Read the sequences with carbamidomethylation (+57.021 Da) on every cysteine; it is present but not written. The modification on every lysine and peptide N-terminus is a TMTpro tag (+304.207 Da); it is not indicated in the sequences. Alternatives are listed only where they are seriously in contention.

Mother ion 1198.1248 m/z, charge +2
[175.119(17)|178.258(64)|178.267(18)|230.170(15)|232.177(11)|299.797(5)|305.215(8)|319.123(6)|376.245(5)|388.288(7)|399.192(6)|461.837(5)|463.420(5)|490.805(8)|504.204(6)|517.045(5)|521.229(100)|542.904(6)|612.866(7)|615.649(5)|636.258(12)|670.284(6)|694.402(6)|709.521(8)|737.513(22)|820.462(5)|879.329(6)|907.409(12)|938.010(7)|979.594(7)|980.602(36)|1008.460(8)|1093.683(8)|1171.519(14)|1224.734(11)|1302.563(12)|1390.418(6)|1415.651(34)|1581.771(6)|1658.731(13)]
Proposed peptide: KGADIMYTGTLDCWR
Match probability: 99%
Matched intensity: 61%
Bonds covered: 9 of 14
Protein match: ADP/ATP translocase 1 (Slc25a4, P48962)
Precursor neutral mass: 2394.235 Da
Order taken from the database: G2-D4, G9-L11, C13-W14
Fragment annotation: y1 (175.119) | cleaved tag (305.215) | y3-NH3 (504.204) | y3 (521.229) | y4 (636.258) | b7++ (694.402) | a1 (709.521) | b1 (737.513) | y7 (907.409) | b12++ (938.010) | b4 (980.602) | y8 (1008.460) | b5 (1093.683) | y9 (1171.519) | b6 (1224.734) | y10 (1302.563) | y11 (1415.651) | y14 (1658.731)

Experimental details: organism=Mus musculus. Recorded for this sample: material: heart. Digestion of the proteins employed trypsin. Fragmentation by HCD; spectra measured on Orbitrap Fusion Lumos.